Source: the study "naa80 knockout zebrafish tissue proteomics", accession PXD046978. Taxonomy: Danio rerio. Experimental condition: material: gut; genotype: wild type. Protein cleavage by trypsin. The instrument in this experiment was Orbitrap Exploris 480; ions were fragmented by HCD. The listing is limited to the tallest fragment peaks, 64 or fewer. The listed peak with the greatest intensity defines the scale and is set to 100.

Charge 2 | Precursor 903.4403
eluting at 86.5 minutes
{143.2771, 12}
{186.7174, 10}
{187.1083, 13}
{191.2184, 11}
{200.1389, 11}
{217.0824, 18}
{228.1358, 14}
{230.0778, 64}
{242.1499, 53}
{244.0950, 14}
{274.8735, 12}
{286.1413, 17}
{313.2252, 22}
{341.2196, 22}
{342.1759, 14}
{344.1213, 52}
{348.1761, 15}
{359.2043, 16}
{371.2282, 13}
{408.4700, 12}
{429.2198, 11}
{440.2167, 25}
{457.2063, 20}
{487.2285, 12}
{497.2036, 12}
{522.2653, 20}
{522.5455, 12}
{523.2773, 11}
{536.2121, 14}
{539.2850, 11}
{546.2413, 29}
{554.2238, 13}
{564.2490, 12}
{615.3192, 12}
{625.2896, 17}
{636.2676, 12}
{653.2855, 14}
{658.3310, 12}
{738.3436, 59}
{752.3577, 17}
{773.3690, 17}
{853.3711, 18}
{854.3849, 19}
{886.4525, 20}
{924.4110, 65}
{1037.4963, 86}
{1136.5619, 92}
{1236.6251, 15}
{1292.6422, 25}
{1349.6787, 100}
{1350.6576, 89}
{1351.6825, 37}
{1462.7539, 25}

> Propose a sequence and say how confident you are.
NDNLGGVVIADSEYPSR, 0.99

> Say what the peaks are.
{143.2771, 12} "none"
{186.7174, 10} "none"
{187.1083, 13} "none"
{191.2184, 11} "none"
{200.1389, 11} "int NL-CO"
{217.0824, 18} "int SE"
{228.1358, 14} "int NL"
{230.0778, 64} "b2+"
{242.1499, 53} "none"
{244.0950, 14} "none"
{274.8735, 12} "none"
{286.1413, 17} "none"
{313.2252, 22} "none"
{341.2196, 22} "none"
{342.1759, 14} "y3-NH3+"
{344.1213, 52} "b3+"
{348.1761, 15} "none"
{359.2043, 16} "y3+"
{371.2282, 13} "none"
{408.4700, 12} "none"
{429.2198, 11} "none"
{440.2167, 25} "none"
{457.2063, 20} "b4+"
{487.2285, 12} "none"
{497.2036, 12} "b5-NH3+"
{522.2653, 20} "y4+"
{522.5455, 12} "none"
{523.2773, 11} "none"
{536.2121, 14} "none"
{539.2850, 11} "none"
{546.2413, 29} "none"
{554.2238, 13} "b6-NH3+"
{564.2490, 12} "none"
{615.3192, 12} "none"
{625.2896, 17} "none"
{636.2676, 12} "none"
{653.2855, 14} "b7-NH3+"
{658.3310, 12} "none"
{738.3436, 59} "y6+"
{752.3577, 17} "b8-NH3+"
{773.3690, 17} "none"
{853.3711, 18} "y7+"
{854.3849, 19} "none"
{886.4525, 20} "none"
{924.4110, 65} "y8+"
{1037.4963, 86} "y9+"
{1136.5619, 92} "y10+"
{1236.6251, 15} "none"
{1292.6422, 25} "y12+"
{1349.6787, 100} "y13+"
{1350.6576, 89} "none"
{1351.6825, 37} "none"
{1462.7539, 25} "y14+"

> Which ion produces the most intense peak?
m/z 1349.6787: y13+, the last 13 residues (GGVVIADSEYPSR), charge 1+.

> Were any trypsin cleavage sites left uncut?
None.